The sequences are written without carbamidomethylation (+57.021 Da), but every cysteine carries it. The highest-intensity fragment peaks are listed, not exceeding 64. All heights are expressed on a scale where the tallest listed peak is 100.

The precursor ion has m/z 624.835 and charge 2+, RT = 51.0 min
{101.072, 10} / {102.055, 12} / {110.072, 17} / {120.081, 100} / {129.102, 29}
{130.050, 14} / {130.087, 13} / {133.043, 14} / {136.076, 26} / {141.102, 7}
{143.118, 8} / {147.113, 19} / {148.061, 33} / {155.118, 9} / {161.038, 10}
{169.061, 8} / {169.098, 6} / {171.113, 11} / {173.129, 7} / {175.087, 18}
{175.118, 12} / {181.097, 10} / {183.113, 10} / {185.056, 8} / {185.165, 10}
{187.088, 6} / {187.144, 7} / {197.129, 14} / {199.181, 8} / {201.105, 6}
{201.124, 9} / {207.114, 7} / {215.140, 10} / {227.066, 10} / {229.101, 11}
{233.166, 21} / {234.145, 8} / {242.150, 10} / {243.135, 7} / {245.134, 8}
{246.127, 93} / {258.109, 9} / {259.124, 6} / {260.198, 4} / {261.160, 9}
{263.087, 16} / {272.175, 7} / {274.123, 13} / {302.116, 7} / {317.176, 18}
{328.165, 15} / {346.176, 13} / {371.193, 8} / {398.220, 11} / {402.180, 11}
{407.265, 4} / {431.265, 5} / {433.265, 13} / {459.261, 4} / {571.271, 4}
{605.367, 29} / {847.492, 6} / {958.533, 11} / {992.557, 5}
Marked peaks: 147.113 = y1 +K, 260.198 = y2 +I, 407.265 = y3 +F, 605.367 = y5 +PT, 847.492 = y7 +LE, 274.123 = b2 +CI, 402.180 = b3 +Q, 129.102 = y1-H2O, 130.087 = y1-NH3, 958.533 = y8-NH3, 133.043 = a1, 246.127 = a2, 328.165 = int. PTF-H2O, 346.176 = int. PTF, 371.193 = int. QLE, 459.261 = int. PTFI, 101.072 = imm(Q), 102.055 = imm(E), 120.081 = imm(F)
Sequence: CIQLEPTFIK (99%)
PTMs: only the fixed ones
Elemental formula: C57H93N13O16S
Calculated mass: 1247.6584 Da
Intensity explained: 46%
Backbone bonds with an ion: 6 of 9
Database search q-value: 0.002
Source protein: Stress-induced-phosphoprotein 1 (Stip1, Q60864)
Taxon: Mus musculus
Order not fixed by the main ion series: C1-I2, L4-E5, P6-T7

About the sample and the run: In terms of species, the sample is from Mus musculus. Digestion: trypsin. Spectra were acquired on Q Exactive HF.